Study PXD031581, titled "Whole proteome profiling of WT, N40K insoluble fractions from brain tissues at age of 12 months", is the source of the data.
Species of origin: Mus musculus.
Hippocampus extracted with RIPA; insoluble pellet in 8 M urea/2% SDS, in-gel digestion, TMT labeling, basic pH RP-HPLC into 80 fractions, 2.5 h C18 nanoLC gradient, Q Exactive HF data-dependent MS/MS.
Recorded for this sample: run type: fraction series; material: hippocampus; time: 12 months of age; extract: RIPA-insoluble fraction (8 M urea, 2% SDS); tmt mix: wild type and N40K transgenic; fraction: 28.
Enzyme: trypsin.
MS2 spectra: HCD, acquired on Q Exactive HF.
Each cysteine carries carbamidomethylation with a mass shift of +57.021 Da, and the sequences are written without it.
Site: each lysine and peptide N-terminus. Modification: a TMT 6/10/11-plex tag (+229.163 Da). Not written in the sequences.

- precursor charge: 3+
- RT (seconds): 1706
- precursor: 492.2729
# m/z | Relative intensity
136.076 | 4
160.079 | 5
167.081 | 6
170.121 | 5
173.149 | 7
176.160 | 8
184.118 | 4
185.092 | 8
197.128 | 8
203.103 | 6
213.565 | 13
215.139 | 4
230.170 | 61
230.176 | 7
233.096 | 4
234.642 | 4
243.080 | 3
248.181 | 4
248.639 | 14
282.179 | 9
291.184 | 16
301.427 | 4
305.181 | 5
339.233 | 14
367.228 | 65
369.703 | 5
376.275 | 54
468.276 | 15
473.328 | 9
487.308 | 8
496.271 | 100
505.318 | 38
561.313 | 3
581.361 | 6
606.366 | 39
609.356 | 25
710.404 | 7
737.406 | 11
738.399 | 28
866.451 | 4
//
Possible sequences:
1. HEIEMTEK (confidence 99%)
Elemental formula: C58[13C]8H109N13[15N]2O20S | Theoretical neutral mass: 1473.7903 Da | Mass error: +4.4 ppm | Matched intensity: 79% | Bond coverage: 7 of 7 | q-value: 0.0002
Fragment matches:
b1++: 184.118
cleaved tag: 230.170
int(MT): 233.096
b2++: 248.639
b3++: 305.181
a1: 339.233
b1: 367.228
b4++: 369.703
y1: 376.275
a2: 468.276
y2-H2O: 487.308
b2: 496.271
y2: 505.318
a3: 581.361
y3: 606.366
b3: 609.356
a4: 710.404
y4: 737.406
b4: 738.399
y5: 866.451